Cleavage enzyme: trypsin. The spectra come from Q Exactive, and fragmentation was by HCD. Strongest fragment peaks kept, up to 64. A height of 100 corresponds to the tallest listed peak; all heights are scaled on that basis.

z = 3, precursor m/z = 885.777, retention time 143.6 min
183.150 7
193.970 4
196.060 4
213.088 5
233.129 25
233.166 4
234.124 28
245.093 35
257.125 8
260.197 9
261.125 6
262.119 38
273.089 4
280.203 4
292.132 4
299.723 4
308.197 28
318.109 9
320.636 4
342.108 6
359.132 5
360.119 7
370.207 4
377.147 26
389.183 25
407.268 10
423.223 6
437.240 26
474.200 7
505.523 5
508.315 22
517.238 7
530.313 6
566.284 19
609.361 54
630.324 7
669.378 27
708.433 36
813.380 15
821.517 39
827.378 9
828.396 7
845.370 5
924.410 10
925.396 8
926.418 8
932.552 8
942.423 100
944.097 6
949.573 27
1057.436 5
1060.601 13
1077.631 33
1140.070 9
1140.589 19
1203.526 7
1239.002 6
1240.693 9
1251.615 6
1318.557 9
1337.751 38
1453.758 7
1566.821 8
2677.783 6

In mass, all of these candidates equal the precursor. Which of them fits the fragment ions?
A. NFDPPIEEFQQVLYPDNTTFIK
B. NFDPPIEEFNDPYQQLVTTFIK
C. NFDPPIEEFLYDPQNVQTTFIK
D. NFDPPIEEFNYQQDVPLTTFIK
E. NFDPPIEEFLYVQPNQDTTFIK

B, sequence NFDPPIEEFNDPYQQLVTTFIK. b and y ions matched: 11 for A, 19 for B, 12 for C, 12 for D and 12 for E.

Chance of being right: 99%
Ion assignments:
942.423 → b8
609.361 → y5
821.517 → y7
1337.751 → y11
262.119 → b2
708.433 → y6
245.093 → b2-17
1077.631 → y9
234.124 → a2
308.197 → int(PPI)
669.378 → y11(2+)
949.573 → y8
377.147 → b3
437.240 → int(PPIE)
389.183 → int(PYQ)
233.129 → int(PY-28)
508.315 → y4
566.284 → int(PPIEE)
813.380 → b7
1060.601 → y9-17
924.410 → b8-18
407.268 → y3
1318.557 → b11
1240.693 → y10
260.197 → y2
925.396 → b8-17
932.552 → y8-17
1566.821 → y13
257.125 → int(QQ)
360.119 → b3-17
474.200 → b4
630.324 → int(PYQQL)
517.238 → int(PYQQ)
1203.526 → b10
530.313 → y9-18(2+)
423.223 → int(DPPI)
261.125 → int(PY)
359.132 → b3-18
213.088 → int(DP)
292.132 → int(YQ)
370.207 → int(QQL)